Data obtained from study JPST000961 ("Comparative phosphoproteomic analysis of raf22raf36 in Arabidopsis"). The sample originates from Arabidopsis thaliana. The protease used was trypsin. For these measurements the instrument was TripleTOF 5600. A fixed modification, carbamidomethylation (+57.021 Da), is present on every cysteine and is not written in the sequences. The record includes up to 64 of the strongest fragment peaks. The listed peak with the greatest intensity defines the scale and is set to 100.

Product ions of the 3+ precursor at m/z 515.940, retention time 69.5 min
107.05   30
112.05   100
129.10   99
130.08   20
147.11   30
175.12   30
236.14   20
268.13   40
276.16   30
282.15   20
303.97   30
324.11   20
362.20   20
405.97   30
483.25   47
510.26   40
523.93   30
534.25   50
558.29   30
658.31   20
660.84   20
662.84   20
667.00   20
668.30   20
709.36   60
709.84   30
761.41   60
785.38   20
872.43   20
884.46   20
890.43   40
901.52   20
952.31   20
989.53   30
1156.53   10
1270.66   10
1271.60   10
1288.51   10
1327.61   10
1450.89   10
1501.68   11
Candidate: KPTTEVEVKEEEK
How sure: very strong, 99%
Alternative assignments: nothing close
PTMs: none; Formula: C66H112N16O26; Matched intensity: 36%; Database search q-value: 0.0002; Protein match: Dehydrin ERD14 (ERD14, P42763); Location: 103-115; Organism: Arabidopsis thaliana; Observed mass: 1544.798 Da; Residues whose order the peaks leave open: T3-E5, V6-E7, V8-K9, E12-K13
Peak annotations: {"276.16": "y2", "534.25": "y4", "761.41": "y6", "989.53": "y8", "660.84": "y11(2+)", "709.36": "y12(2+)", "1270.66": "b11", "129.10": "y1-H2O", "130.08": "y1-NH3", "872.43": "y7-H2O", "510.26": "p-NH3(3+)"}